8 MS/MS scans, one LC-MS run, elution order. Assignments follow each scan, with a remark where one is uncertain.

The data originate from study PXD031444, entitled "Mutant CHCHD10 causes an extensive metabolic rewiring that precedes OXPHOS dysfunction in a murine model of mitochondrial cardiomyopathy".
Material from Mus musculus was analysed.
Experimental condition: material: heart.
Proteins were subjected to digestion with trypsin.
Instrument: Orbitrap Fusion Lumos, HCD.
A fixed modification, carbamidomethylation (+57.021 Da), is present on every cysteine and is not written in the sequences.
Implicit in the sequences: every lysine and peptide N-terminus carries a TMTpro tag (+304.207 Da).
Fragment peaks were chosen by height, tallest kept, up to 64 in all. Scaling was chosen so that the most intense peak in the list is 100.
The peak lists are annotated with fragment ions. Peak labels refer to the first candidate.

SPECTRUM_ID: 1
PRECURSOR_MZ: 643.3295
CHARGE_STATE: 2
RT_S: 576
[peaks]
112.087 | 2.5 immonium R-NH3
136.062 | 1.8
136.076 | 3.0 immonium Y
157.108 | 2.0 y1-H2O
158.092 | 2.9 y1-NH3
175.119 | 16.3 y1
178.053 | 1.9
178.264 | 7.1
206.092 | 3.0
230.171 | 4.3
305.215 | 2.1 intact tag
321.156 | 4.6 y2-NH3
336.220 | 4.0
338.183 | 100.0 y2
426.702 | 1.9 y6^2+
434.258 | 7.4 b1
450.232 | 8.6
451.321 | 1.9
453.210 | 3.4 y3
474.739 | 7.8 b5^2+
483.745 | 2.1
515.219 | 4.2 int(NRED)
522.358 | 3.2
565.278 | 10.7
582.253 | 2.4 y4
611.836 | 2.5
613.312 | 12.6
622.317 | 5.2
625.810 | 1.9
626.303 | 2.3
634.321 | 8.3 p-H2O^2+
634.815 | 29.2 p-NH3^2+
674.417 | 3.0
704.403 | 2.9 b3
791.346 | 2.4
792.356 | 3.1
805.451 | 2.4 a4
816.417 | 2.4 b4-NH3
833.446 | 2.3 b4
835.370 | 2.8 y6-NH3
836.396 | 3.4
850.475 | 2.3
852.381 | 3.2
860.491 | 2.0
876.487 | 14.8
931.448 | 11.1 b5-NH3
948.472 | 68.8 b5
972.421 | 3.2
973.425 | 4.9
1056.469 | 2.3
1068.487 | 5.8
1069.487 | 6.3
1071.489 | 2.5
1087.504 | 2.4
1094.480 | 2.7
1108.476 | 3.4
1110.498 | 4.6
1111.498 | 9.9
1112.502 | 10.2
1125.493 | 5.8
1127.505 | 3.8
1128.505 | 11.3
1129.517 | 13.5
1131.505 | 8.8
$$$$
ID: ENREDYR
Confidence in the match: 0.75

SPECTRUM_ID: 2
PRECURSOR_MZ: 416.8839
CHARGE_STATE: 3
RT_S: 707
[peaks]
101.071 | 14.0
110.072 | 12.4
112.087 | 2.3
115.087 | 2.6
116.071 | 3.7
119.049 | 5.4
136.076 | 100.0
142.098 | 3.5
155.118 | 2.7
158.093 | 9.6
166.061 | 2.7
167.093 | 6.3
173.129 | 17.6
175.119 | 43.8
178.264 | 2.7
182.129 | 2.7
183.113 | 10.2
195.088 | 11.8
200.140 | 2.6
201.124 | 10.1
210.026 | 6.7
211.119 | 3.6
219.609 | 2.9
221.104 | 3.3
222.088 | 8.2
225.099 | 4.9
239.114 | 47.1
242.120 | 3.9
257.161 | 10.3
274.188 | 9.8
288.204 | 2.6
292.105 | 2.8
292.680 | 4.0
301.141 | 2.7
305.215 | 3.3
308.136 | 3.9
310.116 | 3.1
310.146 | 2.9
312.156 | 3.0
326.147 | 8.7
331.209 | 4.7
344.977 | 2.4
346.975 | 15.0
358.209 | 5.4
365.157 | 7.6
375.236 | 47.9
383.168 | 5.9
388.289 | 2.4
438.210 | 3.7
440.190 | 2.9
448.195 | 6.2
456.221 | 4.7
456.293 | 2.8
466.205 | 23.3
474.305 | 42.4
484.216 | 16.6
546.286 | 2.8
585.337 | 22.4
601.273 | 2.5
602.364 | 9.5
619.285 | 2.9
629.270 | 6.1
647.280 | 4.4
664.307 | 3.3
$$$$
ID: unassigned

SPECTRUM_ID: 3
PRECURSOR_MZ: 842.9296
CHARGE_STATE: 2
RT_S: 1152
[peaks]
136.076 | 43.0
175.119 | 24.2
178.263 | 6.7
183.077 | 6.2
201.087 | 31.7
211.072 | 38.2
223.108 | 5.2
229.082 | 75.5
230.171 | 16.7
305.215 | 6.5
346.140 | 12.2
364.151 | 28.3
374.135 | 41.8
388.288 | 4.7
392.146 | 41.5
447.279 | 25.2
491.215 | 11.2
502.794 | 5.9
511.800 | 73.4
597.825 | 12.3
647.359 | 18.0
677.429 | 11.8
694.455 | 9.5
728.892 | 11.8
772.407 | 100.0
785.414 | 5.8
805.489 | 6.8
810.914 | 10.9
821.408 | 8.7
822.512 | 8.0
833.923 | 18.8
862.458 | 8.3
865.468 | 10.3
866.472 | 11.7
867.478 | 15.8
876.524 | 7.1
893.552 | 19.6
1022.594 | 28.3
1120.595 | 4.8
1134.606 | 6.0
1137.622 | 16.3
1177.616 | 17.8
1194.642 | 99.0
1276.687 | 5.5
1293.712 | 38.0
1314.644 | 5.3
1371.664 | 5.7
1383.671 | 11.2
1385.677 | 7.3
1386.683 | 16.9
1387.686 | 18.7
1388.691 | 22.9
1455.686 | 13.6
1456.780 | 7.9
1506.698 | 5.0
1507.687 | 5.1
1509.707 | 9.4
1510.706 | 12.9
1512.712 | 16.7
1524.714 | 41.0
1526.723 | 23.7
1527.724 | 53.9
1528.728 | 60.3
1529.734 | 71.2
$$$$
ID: unassigned

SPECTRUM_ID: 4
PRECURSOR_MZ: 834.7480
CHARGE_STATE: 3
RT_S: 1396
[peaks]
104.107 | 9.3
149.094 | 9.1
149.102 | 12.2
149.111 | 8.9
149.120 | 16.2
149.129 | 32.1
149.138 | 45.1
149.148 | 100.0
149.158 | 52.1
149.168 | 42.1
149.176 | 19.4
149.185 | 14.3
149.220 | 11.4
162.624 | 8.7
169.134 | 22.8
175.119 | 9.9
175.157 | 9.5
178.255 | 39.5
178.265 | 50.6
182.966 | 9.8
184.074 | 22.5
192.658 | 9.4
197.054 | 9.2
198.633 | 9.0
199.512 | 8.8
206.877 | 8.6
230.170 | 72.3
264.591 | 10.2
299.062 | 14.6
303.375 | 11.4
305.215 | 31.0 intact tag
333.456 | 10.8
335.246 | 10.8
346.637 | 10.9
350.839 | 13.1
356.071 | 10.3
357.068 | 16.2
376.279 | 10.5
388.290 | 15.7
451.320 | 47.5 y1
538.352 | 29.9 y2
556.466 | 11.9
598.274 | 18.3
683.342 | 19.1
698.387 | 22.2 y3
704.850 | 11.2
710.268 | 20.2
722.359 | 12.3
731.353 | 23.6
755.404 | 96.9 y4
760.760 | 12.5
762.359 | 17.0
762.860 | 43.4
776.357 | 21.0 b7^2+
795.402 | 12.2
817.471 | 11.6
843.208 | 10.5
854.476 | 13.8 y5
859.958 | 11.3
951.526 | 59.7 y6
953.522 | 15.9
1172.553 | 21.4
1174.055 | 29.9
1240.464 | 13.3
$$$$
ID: KSCCSCCPVGCSK
Confidence in the match: 0.95

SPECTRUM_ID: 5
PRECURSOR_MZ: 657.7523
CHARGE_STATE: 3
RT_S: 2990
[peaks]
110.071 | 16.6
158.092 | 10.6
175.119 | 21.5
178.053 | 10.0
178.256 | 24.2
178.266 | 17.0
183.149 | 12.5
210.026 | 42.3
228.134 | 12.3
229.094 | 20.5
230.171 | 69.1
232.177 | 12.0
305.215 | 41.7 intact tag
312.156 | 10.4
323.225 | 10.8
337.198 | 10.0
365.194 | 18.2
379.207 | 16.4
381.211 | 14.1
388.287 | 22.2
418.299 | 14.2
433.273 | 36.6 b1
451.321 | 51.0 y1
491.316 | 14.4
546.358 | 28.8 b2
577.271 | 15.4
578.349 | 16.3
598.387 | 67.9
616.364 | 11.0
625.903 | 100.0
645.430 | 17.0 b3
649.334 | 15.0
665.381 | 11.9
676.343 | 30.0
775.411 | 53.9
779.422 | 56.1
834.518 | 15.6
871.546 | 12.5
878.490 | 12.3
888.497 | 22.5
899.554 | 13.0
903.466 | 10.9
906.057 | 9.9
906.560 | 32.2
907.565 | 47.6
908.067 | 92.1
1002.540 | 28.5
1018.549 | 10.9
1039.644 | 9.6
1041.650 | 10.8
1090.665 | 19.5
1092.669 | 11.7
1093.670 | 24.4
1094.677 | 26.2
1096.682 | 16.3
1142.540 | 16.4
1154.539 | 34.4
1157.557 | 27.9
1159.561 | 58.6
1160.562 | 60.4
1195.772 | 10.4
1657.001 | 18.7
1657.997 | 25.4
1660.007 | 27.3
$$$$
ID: QIVSNLEKK
Confidence in the match: 0.15
Competing matches: QLVSNLEKK, probability 0.15
Leucine and isoleucine cannot be told apart here.

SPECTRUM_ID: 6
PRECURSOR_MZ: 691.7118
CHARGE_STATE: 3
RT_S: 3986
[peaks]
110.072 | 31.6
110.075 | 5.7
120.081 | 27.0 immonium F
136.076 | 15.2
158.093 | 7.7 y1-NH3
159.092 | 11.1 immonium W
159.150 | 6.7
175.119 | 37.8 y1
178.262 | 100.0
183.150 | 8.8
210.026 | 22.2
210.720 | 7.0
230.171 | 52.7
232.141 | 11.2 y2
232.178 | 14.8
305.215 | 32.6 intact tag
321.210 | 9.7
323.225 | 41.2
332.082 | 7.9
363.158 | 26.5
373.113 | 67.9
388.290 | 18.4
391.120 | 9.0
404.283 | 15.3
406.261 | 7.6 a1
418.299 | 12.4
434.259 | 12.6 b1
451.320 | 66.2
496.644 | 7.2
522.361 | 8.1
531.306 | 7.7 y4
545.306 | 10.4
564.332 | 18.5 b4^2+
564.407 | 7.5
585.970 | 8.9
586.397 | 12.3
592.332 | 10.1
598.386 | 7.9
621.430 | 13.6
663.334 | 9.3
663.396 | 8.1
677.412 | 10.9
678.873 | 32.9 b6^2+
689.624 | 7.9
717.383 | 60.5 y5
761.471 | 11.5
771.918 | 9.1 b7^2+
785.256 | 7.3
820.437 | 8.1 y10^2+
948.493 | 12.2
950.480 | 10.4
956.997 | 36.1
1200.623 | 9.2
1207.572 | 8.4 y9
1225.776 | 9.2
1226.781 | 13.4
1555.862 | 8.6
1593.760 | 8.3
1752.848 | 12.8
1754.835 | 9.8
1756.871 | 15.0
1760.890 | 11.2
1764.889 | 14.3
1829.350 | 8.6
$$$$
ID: EKFNNDWWIGR
Confidence in the match: 0.95

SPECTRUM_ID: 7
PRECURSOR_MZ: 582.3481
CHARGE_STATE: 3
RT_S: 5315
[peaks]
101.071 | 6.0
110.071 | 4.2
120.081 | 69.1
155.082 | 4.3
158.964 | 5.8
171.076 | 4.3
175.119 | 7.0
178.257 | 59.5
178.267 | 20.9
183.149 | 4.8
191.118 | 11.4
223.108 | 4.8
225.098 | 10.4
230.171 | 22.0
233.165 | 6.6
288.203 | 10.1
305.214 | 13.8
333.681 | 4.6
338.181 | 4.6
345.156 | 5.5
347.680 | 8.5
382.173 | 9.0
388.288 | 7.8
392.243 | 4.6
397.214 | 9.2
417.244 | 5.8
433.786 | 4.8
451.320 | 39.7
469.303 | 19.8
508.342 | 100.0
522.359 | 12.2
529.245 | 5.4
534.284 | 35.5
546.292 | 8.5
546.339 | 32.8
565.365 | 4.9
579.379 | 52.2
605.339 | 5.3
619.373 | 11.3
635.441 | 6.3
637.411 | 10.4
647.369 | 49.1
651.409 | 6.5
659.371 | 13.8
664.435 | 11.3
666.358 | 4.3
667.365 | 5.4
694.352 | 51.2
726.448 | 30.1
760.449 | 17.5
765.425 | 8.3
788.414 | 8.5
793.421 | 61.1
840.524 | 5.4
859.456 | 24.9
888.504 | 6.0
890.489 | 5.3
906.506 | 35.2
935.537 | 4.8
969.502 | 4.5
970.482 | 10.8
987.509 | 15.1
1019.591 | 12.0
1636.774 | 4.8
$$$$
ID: none found

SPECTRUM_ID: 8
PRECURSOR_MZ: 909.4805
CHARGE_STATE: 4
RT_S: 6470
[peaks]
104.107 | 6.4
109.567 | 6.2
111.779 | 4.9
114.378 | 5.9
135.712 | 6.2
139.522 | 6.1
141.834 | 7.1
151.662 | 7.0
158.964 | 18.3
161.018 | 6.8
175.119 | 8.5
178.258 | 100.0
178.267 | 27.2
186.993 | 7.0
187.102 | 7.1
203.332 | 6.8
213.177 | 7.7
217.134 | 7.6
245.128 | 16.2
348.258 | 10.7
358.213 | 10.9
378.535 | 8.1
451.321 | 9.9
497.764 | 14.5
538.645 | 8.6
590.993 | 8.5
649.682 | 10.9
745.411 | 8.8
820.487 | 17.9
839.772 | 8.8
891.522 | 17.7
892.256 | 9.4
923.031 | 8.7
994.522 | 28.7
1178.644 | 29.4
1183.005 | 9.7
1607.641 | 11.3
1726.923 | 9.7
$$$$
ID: no peptide assigned